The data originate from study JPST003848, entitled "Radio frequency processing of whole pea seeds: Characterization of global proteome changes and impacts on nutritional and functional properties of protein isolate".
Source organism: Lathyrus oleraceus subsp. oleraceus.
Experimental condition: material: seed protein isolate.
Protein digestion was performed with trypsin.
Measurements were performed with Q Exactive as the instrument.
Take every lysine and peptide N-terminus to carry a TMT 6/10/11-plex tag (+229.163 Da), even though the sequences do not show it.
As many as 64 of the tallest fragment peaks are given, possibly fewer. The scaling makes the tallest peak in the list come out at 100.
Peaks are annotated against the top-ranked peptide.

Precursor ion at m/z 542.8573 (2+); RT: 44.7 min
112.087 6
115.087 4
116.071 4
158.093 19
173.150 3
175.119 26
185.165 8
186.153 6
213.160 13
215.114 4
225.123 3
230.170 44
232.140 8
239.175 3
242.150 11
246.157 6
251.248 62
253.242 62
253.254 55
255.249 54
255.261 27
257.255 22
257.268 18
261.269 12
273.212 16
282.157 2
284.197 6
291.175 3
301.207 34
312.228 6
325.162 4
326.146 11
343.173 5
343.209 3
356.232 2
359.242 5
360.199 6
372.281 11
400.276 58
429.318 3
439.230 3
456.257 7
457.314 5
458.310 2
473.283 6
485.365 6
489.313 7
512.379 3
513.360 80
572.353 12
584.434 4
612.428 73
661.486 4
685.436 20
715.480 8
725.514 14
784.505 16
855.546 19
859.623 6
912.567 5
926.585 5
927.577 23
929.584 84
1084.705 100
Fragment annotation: 112.087 is immonium R-NH3; 158.093 is y1-NH3; 175.119 is y1; 215.114 is y2-NH3; 230.170 is cleaved tag; 232.140 is y2; 273.212 is a1; 301.207 is b1; 312.228 is int VIV; 343.173 is y3-NH3; 360.199 is y3; 372.281 is a2; 400.276 is b2; 456.257 is y4-NH3; 473.283 is y4; 485.365 is a3; 513.360 is b3; 572.353 is y5; 584.434 is a4; 612.428 is b4; 685.436 is y6; 725.514 is b5; 784.505 is y7; 1084.705 is p
Interpretation: AVIVLQGR (almost certain, 99%)
Mods: only the fixed ones | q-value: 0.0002 | Protein: 60S ribosomal protein L27 (KIW84_014168, A0A9D5BME2) | Organism: Pisum sativum | Residues the ladder does not order: none